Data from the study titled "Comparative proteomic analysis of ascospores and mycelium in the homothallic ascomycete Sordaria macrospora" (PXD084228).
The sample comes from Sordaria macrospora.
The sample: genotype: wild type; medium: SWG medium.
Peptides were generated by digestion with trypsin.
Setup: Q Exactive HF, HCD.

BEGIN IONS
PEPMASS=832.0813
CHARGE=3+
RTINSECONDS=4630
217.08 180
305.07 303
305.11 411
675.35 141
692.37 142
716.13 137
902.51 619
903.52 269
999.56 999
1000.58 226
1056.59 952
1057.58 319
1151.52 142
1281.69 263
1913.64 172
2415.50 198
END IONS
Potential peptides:
- TDYGSFVNLESPQGPPIQEFLR [0.90]
PTMs: none
Calculated monoisotopic mass: 2493.2176 Da
Precursor mass error: +1.8 ppm
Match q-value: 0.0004
Protein match: Uncharacterized protein (SMACR_03655, A0A8S8ZZW3)
Residues: 709-730
Species: Sordaria macrospora
Measured neutral mass: 2493.222 Da
Order not shown by the fragments: T1-D2, Y3-S11, P12-G14, P16-I17, Q18-R22
Matched peaks:
y8	999.56
y7	902.51
y11	1281.69
b2	217.08
y5	692.37